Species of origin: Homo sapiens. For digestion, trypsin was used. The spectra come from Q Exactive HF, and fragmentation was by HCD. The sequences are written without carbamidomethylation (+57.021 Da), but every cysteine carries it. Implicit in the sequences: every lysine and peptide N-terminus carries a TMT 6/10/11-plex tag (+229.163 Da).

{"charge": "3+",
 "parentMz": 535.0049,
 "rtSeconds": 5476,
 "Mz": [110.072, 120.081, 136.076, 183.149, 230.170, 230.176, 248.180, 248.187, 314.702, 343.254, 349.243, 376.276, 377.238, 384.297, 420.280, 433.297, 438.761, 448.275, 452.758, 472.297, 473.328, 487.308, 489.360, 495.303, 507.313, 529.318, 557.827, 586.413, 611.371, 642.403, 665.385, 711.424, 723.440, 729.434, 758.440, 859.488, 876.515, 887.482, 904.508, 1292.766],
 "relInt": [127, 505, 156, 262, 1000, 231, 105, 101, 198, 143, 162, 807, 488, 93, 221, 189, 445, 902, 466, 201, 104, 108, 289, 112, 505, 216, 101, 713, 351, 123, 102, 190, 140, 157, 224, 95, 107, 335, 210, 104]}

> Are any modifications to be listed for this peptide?
None.

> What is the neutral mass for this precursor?
1601.993 Da. Working: subtract the proton mass 1.00728 from the m/z, then multiply by 3.

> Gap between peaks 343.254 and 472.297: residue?
The distance between the peaks is 129.043, which fits the residue mass of glutamate (E), 129.043.

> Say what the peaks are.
[(376.276, "y1"), (489.360, "y2"), (586.413, "y3"), (343.254, "b1"), (472.297, "b2"), (314.702, "b3++"), (904.508, "b5"), (452.758, "b5++"), (557.827, "b7++"), (611.371, "b3-NH3"), (758.440, "b4-NH3"), (887.482, "b5-NH3"), (876.515, "a5"), (120.081, "imm F"), (230.170, "tag ion")]

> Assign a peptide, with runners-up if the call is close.
LERFEIPIK
Posterior probability: 0.99

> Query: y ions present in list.
y1, y2 and y3.

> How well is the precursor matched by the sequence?
theoretical_mz=535.0043; error=+1.1 ppm.

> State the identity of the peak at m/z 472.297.
m/z 472.297: b2, the first 2 residues (LE), charge 1+.

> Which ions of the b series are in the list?
b1, b2, b3, b5 and b7.